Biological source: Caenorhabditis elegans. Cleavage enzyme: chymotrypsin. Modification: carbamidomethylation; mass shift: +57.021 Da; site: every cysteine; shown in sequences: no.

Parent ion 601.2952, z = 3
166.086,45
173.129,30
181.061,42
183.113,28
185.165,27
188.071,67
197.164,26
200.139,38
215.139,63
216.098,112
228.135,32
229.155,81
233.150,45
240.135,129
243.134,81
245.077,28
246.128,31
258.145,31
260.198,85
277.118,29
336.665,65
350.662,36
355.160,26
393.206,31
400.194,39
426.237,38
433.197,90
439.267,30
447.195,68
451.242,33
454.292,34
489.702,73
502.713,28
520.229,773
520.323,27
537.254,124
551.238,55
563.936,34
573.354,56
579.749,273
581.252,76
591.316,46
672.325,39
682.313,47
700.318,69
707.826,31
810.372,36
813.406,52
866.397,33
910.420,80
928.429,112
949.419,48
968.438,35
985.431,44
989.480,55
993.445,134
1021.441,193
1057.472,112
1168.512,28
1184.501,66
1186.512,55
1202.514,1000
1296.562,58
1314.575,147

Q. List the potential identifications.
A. ENRHYLDEEQVEKL [99%]

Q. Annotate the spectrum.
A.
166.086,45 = unknown
173.129,30 = unknown
181.061,42 = unknown
183.113,28 = unknown
185.165,27 = unknown
188.071,67 = unknown
197.164,26 = unknown
200.139,38 = unknown
215.139,63 = unknown
216.098,112 = a2
228.135,32 = unknown
229.155,81 = unknown
233.150,45 = unknown
240.135,129 = unknown
243.134,81 = unknown
245.077,28 = unknown
246.128,31 = unknown
258.145,31 = unknown
260.198,85 = y2
277.118,29 = unknown
336.665,65 = unknown
350.662,36 = b5 2+
355.160,26 = unknown
393.206,31 = unknown
400.194,39 = b3
426.237,38 = unknown
433.197,90 = unknown
439.267,30 = unknown
447.195,68 = unknown
451.242,33 = unknown
454.292,34 = unknown
489.702,73 = unknown
502.713,28 = unknown
520.229,773 = b4-NH3
520.323,27 = unknown
537.254,124 = b4
551.238,55 = unknown
563.936,34 = unknown
573.354,56 = unknown
579.749,273 = unknown
581.252,76 = unknown
591.316,46 = unknown
672.325,39 = a5
682.313,47 = b5-H2O
700.318,69 = b5
707.826,31 = unknown
810.372,36 = unknown
813.406,52 = b6
866.397,33 = unknown
910.420,80 = b7-H2O
928.429,112 = b7
949.419,48 = unknown
968.438,35 = unknown
985.431,44 = unknown
989.480,55 = y8
993.445,134 = unknown
1021.441,193 = unknown
1057.472,112 = b8
1168.512,28 = b9-H2O
1184.501,66 = unknown
1186.512,55 = b9
1202.514,1000 = unknown
1296.562,58 = b10-H2O
1314.575,147 = b10

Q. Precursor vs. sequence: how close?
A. Taking 601.2954 as the calculated m/z, the error equals -0.3 ppm.